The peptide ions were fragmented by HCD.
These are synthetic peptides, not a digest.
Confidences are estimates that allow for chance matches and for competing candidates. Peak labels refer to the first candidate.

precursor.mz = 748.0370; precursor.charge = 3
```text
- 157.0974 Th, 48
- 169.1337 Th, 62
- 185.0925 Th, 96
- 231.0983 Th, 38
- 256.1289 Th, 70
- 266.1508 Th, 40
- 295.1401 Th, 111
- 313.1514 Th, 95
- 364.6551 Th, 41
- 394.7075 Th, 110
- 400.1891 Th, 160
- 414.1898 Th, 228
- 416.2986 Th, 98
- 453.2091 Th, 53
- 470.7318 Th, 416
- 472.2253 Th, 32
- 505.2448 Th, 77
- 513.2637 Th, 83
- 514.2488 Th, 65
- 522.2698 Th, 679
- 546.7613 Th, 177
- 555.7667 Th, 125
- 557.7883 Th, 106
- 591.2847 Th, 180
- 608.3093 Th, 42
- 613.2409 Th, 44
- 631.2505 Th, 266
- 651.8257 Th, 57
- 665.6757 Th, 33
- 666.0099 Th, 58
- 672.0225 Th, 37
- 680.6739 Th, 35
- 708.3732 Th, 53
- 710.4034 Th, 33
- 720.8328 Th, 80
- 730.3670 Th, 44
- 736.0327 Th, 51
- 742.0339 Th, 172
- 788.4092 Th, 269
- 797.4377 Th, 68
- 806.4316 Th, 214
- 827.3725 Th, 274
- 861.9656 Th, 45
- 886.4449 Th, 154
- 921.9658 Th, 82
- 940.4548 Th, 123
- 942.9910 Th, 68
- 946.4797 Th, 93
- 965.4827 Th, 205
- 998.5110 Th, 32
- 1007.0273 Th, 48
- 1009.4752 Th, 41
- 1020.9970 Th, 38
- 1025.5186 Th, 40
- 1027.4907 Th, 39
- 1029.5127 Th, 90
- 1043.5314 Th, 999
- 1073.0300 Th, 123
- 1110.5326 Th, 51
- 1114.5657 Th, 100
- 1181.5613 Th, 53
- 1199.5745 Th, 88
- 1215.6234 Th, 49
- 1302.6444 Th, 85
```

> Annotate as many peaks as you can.
y3 = 416.2986, y6 = 788.4092, y6++ = 394.7075, y8 = 946.4797, y9 = 1043.5314, y9++ = 522.2698, y10 = 1114.5657, y10++ = 557.7883, y11 = 1215.6234, y11++ = 608.3093, y12 = 1302.6444, y12++ = 651.8257, y13++ = 708.3732, y15++ = 806.4316, y16++ = 886.4449, y17++ = 921.9658, y18++ = 965.4827, y19++ = 1029.5127, y20++ = 1073.0300, b2 = 185.0925, b3 = 313.1514, b6 = 631.2505, b8 = 827.3725, b9 = 940.4548, b10 = 1027.4907, b12 = 1199.5745, y9-H2O = 1025.5186, y9-H2O++ = 513.2637, y19-NH3++ = 1020.9970, b3-H2O = 295.1401, b5-H2O = 453.2091, b6-H2O = 613.2409, b10-H2O = 1009.4752, b11-H2O = 1110.5326, b12-H2O = 1181.5613, a2 = 157.0974, p-H2O+++ = 742.0339, internal PGT = 256.1289

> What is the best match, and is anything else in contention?
PSQSAC[+57.0215]PVLSTAPGTPC[+57.0215]DLRK - secure, 99%

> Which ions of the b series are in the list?
b2, b3, b6, b8, b9, b10 and b12.

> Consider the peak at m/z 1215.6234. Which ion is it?
m/z 1215.6234: y11, the last 11 residues (TAPGTPCDLRK), charge 1+.

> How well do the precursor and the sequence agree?
That is an error of +0.4 ppm, since the calculated m/z is 748.0367.

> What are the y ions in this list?
y3, y6, y8, y9, y10, y11, y12, y13, y15, y16, y17, y18, y19 and y20.